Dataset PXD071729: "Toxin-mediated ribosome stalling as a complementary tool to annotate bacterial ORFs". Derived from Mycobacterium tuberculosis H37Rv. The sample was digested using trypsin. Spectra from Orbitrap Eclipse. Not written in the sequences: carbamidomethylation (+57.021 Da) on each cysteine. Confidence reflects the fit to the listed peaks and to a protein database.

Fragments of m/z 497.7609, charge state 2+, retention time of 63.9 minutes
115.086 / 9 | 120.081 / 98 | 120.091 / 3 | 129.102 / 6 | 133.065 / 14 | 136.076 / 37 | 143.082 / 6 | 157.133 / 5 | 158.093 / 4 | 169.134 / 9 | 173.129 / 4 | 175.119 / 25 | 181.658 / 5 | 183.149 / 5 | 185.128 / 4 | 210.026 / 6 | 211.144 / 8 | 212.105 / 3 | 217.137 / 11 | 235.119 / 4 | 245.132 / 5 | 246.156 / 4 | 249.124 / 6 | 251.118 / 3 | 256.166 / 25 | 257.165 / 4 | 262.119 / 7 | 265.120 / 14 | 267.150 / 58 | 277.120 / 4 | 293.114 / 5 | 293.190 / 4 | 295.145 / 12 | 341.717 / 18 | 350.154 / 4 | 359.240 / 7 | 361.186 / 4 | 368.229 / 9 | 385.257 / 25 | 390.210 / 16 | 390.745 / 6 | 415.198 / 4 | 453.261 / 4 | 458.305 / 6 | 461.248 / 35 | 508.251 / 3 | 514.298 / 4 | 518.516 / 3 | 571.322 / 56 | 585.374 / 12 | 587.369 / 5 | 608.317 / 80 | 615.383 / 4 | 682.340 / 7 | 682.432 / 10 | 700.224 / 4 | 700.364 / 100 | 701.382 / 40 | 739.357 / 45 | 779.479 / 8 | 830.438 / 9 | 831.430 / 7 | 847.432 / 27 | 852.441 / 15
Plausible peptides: {"AALMFAGSAR": "99%"}
Modified residues: none
Chemical formula: C43H71N13O12S
Calculated mass: 993.5066 Da
Precursor mass error: +0.7 ppm
Matched intensity: 37%
Bonds covered: 7 of 9
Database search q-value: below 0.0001
Organism: Mycobacterium tuberculosis
Order not fixed by the main ion series: G7-S8
Annotation:
120.081 → immonium F
608.317 → y6
739.357 → y7
461.248 → y5
175.119 → y1
256.166 → b3
390.210 → y4
852.441 → y8
115.086 → a2
143.082 → b2
158.093 → y1-NH3
350.154 → int MFA
246.156 → y2
Probably mixed in: FFEGEPIR [z=2] - b2 295.145, y3 385.257, y4 514.298, y5 571.322, y6 700.364, y7 847.432